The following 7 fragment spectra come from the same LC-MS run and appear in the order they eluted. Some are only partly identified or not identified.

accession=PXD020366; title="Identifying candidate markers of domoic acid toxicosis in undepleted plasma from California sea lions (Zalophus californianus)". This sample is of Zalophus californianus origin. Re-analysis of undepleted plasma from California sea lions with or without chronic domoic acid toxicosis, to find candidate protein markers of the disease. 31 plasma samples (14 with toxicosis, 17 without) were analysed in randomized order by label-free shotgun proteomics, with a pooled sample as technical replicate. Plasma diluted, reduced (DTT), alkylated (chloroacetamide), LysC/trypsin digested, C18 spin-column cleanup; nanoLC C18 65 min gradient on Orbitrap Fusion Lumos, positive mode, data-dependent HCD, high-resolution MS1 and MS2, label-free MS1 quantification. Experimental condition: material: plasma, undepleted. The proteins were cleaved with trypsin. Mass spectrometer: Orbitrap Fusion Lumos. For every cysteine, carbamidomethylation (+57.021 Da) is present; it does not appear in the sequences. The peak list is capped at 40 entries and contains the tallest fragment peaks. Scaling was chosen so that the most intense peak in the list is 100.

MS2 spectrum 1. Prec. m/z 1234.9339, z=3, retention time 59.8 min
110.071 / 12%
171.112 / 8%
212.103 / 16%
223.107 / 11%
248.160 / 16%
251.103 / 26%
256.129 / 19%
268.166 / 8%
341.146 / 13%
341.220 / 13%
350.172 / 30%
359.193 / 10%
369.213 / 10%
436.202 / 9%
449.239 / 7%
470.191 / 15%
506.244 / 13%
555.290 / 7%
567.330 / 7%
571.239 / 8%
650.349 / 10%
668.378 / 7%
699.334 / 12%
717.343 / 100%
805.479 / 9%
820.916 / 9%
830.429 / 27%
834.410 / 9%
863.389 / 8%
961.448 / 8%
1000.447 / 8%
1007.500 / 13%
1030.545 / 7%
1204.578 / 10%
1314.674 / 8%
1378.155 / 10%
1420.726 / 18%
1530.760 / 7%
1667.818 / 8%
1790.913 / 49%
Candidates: {"TPGIWLLHCHVTDHIHAGMETTYTVLPNEETK picked at isotope +2": 0.90}
Theoretical neutral mass: 3699.7814 Da
Backbone bonds with an ion: 12 of 31
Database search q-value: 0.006
Species: Zalophus californianus
Peak labels:
- imm. H, 110.07
- a2, 171.11
- int(PN), 212.10
- y2, 248.16
- b3, 256.13
- int(PGI), 268.17
- int(PNE), 341.15
- a4, 341.22
- y6-H2O++, 350.17
- y3-H2O, 359.19
- b4, 369.21
- int(PNEE), 470.19
- y4, 506.24
- b5, 555.29
- int(PGIWL), 567.33
- int(PNEET), 571.24
- b6, 668.38
- y6-H2O, 699.33
- y6, 717.34
- y7, 830.43
- b14++, 834.41
- y9, 1030.55
- b11, 1314.67
- b13, 1530.76
- b14, 1667.82

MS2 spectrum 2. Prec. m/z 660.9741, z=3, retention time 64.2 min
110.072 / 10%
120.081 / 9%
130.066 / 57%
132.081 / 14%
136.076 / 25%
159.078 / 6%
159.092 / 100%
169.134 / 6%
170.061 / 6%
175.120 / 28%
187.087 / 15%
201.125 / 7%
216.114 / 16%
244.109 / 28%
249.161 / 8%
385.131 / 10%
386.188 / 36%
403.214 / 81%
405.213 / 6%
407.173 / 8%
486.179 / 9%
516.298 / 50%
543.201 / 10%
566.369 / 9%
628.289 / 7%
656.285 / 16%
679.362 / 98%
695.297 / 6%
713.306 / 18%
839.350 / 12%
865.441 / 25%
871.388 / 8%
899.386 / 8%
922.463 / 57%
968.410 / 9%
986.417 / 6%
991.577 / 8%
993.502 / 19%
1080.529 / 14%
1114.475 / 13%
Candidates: {"SCHTGLGWSAGWYIPMR picked at isotope +2": 0.99}
Theoretical neutral mass: 1977.8978 Da
Backbone bonds with an ion: 13 of 16
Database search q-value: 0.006
Species: Zalophus californianus
Peak labels:
- imm. H, 110.07
- imm. Y, 136.08
- int(TG), 159.08
- imm. W, 159.09
- y1, 175.12
- int(GW-CO), 216.11
- int(GW), 244.11
- b3, 385.13
- y3-NH3, 386.19
- y3, 403.21
- int(GWY), 407.17
- b4, 486.18
- y4, 516.30
- b5, 543.20
- a6, 628.29
- b6, 656.29
- y5, 679.36
- b7-H2O, 695.30
- b7, 713.31
- y6, 865.44
- a8, 871.39
- b8, 899.39
- y7, 922.46
- b9-H2O, 968.41
- b9, 986.42
- y8, 993.50
- y9, 1080.53
- b11, 1114.48

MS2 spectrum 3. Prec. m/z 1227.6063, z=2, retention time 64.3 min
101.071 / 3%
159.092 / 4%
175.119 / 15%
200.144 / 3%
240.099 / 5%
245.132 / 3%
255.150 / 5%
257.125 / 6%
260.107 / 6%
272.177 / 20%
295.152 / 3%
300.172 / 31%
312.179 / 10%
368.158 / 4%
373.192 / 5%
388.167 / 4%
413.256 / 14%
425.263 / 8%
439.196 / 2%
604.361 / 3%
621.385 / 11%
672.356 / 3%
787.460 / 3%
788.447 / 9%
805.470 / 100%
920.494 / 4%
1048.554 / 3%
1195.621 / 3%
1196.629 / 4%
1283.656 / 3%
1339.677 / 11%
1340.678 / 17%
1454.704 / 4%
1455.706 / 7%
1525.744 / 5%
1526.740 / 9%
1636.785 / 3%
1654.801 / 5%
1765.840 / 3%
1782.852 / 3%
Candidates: {"WLLMQQQADGSFQDPSPVLHR picked at isotope +1": 0.85, "WLLMQQQ[+0.9840]ADGSFQDPSPVLHR": 0.10}
Theoretical neutral mass: 2452.1958 Da
Backbone bonds with an ion: 14 of 20
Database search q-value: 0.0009
Species: Zalophus californianus
Peak labels, assuming the first:
- imm. Q, 101.07
- imm. W, 159.09
- y1, 175.12
- int(LM), 245.13
- int(QQ), 257.13
- int(MQ), 260.11
- a2, 272.18
- y2-NH3, 295.15
- b2, 300.17
- y2, 312.18
- int(LMQ), 373.19
- int(MQQ), 388.17
- b3, 413.26
- y3, 425.26
- y5-NH3, 604.36
- y5, 621.39
- b5, 672.36
- y7-H2O, 787.46
- y7-NH3, 788.45
- y7, 805.47
- y8, 920.49
- y9, 1048.55
- y10, 1195.62
- y10 M+1, 1196.63
- y12, 1339.68
- y12 M+1, 1340.68
- y13, 1454.70
- y13 M+1, 1455.71
- y14, 1525.74
- y14 M+1, 1526.74
- y15-NH3, 1636.79

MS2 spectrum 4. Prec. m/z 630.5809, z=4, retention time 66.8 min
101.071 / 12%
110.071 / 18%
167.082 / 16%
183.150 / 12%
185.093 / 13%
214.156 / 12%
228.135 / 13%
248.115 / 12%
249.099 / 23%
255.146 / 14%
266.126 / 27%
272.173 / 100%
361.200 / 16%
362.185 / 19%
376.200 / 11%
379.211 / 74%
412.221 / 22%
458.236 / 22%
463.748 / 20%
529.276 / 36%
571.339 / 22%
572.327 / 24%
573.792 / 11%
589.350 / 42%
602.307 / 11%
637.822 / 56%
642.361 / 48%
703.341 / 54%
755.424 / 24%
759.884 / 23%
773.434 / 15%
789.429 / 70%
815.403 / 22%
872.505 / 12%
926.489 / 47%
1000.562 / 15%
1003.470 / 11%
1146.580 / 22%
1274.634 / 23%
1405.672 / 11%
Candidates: {"QHIPIPSVQLMGAGYHFLAGEPR picked at isotope +1": 0.99}
Theoretical neutral mass: 2517.2951 Da
Backbone bonds with an ion: 15 of 22
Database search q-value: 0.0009
Species: Zalophus californianus
Peak labels:
- a1, 101.07
- imm. H, 110.07
- int(PS-H2O), 167.08
- int(PS), 185.09
- int(VQ), 228.14
- b2-H2O, 248.12
- b2-NH3, 249.10
- y2-NH3, 255.15
- b2, 266.13
- y2, 272.17
- b3-H2O, 361.20
- b3-NH3, 362.19
- b3, 379.21
- int(PSVQ), 412.22
- y4, 458.24
- y8++, 463.75
- y5, 529.28
- b5-H2O, 571.34
- b5-NH3, 572.33
- y10++, 573.79
- b5, 589.35
- y12++, 637.82
- y6, 642.36
- y13++, 703.34
- b7-H2O, 755.42
- y14++, 759.88
- b7, 773.43
- y7, 789.43
- y15-NH3++, 815.40
- b8, 872.51
- y8, 926.49
- b9, 1000.56
- y10, 1146.58
- y12, 1274.63
- y13, 1405.67

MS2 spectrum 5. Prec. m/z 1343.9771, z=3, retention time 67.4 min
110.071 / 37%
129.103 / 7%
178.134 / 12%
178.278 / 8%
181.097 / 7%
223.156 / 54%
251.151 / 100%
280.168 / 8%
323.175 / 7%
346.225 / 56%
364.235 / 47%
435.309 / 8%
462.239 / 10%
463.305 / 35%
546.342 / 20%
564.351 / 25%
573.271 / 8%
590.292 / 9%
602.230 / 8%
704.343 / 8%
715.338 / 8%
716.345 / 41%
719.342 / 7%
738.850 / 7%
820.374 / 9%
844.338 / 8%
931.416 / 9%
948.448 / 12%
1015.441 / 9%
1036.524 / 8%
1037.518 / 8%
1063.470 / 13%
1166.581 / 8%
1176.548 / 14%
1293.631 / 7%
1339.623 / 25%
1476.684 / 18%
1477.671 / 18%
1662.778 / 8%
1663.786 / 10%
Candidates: {"HLIVTPTGCGEQNMIGM[+15.9949]TPTVISVHYLDQTEQWEK picked at isotope +1": 0.50, "HLIVTPTGCGEQNM[+15.9949]IGMTPTVISVHYLDQTEQWEK picked at isotope +1": 0.45}
Species: Zalophus californianus
Peak labels, assuming the first:
- imm. H, 110.07
- y1-H2O, 129.10
- a2, 223.16
- b2, 251.15
- b3-H2O, 346.23
- b3, 364.24
- a4, 435.31
- y3, 462.24
- b4, 463.31
- b5-H2O, 546.34
- b5, 564.35
- y4-NH3, 573.27
- y4, 590.29
- int(PTGCGE), 602.23
- b13++, 704.34
- y5, 719.34
- y11++, 738.85
- y6, 820.37
- y7-NH3, 931.42
- y7, 948.45
- b10, 1036.52
- y8, 1063.47
- y9, 1176.55
- b12, 1293.63
- y10, 1339.62
- y11, 1476.68
- y13, 1662.78
- y13 M+1, 1663.79

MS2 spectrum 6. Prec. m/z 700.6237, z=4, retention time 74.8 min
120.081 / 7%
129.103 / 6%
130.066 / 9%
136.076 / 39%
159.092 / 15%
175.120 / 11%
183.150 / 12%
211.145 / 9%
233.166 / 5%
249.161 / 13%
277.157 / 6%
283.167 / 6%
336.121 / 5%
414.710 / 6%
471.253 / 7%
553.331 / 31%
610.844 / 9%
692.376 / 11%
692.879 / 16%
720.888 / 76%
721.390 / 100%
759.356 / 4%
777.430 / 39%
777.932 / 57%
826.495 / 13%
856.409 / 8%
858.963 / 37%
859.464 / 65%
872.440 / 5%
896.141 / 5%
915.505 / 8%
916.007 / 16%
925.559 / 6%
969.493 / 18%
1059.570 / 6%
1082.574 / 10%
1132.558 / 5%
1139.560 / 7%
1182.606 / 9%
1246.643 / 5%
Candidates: {"IPPKMDTWLYLGYDYVTALRNLR picked at isotope +1": 0.90}
Theoretical neutral mass: 2797.4625 Da
Backbone bonds with an ion: 9 of 22
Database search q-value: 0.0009
Species: Zalophus californianus
Peak labels:
- imm. Y, 136.08
- imm. W, 159.09
- y1, 175.12
- a2, 183.15
- b2, 211.15
- int(LY-CO), 249.16
- int(LY), 277.16
- int(GYD), 336.12
- y9++, 553.33
- y10++, 610.84
- y11++, 692.38
- y11++ M+1, 692.88
- y12++, 720.89
- y12++ M+1, 721.39
- int(PKMDTW), 759.36
- y13++, 777.43
- y13++ M+1, 777.93
- y7-NH3, 826.50
- y14++, 858.96
- y14++ M+1, 859.46
- y15++, 915.51
- y15++ M+1, 916.01
- y8-NH3, 925.56
- b8, 969.49
- b9, 1082.57

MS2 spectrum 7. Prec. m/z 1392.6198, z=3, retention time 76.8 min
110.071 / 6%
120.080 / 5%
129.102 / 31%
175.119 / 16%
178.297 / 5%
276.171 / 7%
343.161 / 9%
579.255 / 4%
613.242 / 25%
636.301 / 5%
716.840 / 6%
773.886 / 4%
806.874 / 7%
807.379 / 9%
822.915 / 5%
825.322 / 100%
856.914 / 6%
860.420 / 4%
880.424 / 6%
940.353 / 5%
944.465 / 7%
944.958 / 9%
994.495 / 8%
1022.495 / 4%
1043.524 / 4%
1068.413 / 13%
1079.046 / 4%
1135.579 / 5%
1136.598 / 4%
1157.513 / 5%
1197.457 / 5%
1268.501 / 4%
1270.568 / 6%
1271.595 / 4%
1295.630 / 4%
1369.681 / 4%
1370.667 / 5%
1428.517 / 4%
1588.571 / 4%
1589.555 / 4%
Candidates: {"KFPSGTFEQICHLVNEVVSLTEACCAEGADPDCYDR picked at isotope +1": 0.85, "KFPSGTFEQICHLVN[+0.9840]EVVSLTEACCAEGADPDCYDR": 0.05}
Theoretical neutral mass: 4173.8177 Da
Backbone bonds with an ion: 17 of 35
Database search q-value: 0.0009
Species: Zalophus californianus
Peak labels, assuming the first:
- imm. H, 110.07
- imm. F, 120.08
- y1, 175.12
- b2, 276.17
- int(VNE), 343.16
- y4, 613.24
- b12++, 716.84
- b14++, 822.92
- y6, 825.32
- y7, 940.35
- b16++, 944.47
- b16++ M+1, 944.96
- b9, 1022.50
- b18++, 1043.52
- y9, 1068.41
- b10, 1135.58
- y10, 1197.46
- y11, 1268.50
- b11, 1295.63
- y12, 1428.52
- y13, 1588.57